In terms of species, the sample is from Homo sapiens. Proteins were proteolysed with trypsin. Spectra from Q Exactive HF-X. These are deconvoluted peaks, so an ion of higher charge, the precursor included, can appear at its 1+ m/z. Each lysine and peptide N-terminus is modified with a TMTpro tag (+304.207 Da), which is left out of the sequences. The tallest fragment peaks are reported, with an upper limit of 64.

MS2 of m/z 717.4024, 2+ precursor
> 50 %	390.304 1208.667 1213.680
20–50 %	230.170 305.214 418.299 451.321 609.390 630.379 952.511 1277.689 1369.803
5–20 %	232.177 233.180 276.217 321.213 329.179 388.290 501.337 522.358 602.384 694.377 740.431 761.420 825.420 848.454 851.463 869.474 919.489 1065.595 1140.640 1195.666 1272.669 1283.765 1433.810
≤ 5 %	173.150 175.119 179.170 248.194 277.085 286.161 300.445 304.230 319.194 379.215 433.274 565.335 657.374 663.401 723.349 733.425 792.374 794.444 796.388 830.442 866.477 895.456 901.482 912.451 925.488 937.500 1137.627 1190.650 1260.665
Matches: {"IM[+15.9949]EMSAK": "very high, 99%"}
Modifications: oxidation on M2 | Elemental formula: C49[13C]14H110N10[15N]4O18S2 | Theoretical neutral mass: 1432.7915 Da | Precursor error: -0.9 ppm | Bond coverage: 6 of 6 | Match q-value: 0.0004 | Organism: Homo sapiens | Observed mass: 1432.790 Da
Interpreted peaks: 390.304 a(1), 418.299 b(1), 305.214 whole tag, 451.321 y(1), 952.511 y(6)-CH4SO, 609.390 y(3), 630.379 b(3)-CH4SO, 522.358 y(2), 740.431 y(4), 761.420 b(4)-CH4SO, 848.454 b(5)-CH4SO, 869.474 y(5), 501.337 b(2)-CH4SO, 694.377 b(3), 1433.810 prec, 919.489 b(6)-CH4SO, 851.463 y(5)-H2O, 825.420 b(4), 565.335 b(2), 912.451 b(5)